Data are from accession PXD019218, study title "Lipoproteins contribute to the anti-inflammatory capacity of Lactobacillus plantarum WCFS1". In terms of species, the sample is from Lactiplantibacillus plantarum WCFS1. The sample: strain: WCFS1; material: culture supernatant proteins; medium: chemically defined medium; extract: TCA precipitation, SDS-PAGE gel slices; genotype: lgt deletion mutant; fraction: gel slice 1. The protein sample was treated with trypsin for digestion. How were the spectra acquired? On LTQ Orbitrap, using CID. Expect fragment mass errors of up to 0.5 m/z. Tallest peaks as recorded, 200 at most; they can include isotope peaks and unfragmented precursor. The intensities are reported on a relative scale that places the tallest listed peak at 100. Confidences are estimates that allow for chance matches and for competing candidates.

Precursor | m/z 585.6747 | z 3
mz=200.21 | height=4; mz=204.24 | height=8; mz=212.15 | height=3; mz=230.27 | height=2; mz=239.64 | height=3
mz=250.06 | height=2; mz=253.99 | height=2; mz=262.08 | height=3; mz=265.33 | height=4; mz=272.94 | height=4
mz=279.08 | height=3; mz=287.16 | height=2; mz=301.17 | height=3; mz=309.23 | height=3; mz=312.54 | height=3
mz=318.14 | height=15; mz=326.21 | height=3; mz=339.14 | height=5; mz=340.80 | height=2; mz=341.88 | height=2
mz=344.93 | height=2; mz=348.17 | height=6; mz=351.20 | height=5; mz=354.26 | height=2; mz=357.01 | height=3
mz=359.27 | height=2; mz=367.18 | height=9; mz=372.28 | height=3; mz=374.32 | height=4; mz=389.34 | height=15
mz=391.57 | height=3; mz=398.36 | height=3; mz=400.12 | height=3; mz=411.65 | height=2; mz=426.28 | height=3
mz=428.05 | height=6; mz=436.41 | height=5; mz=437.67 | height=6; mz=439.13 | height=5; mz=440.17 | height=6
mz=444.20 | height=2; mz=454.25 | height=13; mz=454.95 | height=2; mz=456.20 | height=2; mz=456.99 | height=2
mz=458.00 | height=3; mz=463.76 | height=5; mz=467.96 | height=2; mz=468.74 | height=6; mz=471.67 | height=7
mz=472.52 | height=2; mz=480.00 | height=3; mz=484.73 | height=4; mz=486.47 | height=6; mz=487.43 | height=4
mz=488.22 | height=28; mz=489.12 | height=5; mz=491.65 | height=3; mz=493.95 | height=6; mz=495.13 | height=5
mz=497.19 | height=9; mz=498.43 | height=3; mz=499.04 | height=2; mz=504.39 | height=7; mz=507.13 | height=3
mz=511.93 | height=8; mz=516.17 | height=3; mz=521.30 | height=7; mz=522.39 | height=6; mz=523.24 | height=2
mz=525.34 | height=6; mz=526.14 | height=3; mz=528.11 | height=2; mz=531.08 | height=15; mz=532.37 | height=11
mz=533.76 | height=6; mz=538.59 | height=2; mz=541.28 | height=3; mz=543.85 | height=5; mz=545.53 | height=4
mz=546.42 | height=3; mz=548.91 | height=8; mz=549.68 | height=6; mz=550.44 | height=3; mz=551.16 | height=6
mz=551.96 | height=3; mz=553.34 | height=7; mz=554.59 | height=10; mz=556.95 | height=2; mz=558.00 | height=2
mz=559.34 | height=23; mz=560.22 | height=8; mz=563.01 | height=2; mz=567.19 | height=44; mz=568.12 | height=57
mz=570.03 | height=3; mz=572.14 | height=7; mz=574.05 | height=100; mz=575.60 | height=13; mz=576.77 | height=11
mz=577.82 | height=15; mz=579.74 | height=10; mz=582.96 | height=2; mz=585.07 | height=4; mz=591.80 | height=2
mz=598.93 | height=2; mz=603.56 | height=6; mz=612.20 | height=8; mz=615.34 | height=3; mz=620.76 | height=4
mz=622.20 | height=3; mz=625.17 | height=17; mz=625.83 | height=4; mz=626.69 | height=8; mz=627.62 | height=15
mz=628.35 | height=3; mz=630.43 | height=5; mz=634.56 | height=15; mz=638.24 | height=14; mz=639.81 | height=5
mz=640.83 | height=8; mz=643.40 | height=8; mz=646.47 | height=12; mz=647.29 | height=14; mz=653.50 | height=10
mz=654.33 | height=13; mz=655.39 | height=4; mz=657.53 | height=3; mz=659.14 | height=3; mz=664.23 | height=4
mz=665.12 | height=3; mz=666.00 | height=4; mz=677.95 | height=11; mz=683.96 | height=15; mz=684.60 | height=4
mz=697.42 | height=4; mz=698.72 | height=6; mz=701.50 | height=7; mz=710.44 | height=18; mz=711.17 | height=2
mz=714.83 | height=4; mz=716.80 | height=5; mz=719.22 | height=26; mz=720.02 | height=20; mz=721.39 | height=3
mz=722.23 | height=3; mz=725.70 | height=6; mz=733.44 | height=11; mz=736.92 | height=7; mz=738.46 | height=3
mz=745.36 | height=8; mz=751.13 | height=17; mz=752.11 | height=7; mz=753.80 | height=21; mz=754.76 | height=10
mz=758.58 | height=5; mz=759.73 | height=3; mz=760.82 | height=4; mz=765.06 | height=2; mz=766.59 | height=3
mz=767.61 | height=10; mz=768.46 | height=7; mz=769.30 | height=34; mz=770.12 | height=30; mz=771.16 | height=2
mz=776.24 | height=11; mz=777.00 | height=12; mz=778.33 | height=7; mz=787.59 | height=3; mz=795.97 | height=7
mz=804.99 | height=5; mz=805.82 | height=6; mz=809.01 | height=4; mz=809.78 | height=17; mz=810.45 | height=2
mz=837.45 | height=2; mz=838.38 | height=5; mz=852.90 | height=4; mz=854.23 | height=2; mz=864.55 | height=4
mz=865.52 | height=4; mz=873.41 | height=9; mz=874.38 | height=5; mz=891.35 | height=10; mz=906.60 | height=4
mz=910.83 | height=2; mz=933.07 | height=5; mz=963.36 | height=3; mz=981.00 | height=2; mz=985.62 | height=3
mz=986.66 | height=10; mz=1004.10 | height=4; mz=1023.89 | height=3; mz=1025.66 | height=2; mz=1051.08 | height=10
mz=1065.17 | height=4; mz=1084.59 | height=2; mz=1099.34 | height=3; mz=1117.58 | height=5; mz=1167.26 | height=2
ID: AKPDLILIGTSSAVANGK [confident, 99%]
Chemical formula: C77H135N21O25
Calculated monoisotopic mass: 1753.9938 Da
Share of listed intensity explained: 19%
Protein: Iron chelatin ABC transporter, substrate binding protein (fhuD, F9USL7)
Location: 108-125
Precursor neutral mass: 1754.002 Da
Order not shown by the fragments: A1-L5, G9-T10, S12-A13, N16-K18
Peak assignments: 318.14 [y3], 389.34 [y4], 488.22 [y5], 646.47 [y7], 733.44 [y8], 891.35 [y10], 1117.58 [y12], 525.34 [b5], 638.24 [b6], 864.55 [b8], 511.93 [b10²⁺], 634.56 [b13²⁺], 683.96 [b14²⁺], 769.30 [y16-H2O²⁺], 710.44 [b15-H2O²⁺], 767.61 [b16-H2O²⁺], 367.18 [y8²⁺ or b7-H2O²⁺], 559.34 [y6 or y12²⁺], 579.74 [p-H2O³⁺], 489.12 [y5 13C]